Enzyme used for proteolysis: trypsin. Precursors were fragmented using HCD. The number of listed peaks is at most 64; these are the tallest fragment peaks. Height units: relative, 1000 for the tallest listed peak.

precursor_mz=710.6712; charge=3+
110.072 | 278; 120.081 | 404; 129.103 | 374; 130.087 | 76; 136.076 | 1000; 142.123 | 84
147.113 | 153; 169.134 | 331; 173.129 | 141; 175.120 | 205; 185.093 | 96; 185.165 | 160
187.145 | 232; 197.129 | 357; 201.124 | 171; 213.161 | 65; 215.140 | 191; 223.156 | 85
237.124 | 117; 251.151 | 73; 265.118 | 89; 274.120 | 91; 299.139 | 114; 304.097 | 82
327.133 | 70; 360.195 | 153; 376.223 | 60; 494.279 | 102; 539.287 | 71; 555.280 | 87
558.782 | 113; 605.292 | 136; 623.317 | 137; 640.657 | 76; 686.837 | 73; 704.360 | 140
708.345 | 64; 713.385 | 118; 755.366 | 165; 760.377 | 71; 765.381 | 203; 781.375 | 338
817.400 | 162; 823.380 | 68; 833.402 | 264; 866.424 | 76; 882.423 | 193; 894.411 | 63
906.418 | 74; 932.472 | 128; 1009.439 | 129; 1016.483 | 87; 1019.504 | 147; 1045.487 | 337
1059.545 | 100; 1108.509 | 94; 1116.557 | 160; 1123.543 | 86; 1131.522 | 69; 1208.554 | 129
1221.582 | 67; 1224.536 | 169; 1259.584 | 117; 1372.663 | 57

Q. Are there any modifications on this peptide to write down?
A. No, none.

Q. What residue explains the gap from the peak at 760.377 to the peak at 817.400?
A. Here the gap is 57.023, a match for glycine (G) with its residue mass of 57.021.

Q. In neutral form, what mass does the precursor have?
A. By the relation M = (m/z − 1.00728) × 3, M is 2128.992 Da.

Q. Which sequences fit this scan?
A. {"GSFETVHIQDAQGHEFATR": "secure, 99%"}

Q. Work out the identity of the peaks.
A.
110.072 → imm(H)
120.081 → imm(F)
175.120 → y1
274.120 → b3-H2O
494.279 → y4
623.317 → y5
686.837 → y12++
755.366 → y13++
760.377 → y6
817.400 → y7
1131.522 → y10
1259.584 → y11
1372.663 → y12
Likely interfering peptide: MGDPSVEVTEEAR, charge 2, m/z 710.32; its peaks: b3 304.097, y5 605.292, y6 704.360, y7 833.402, y8 932.472, y9 1019.504, y10 1116.557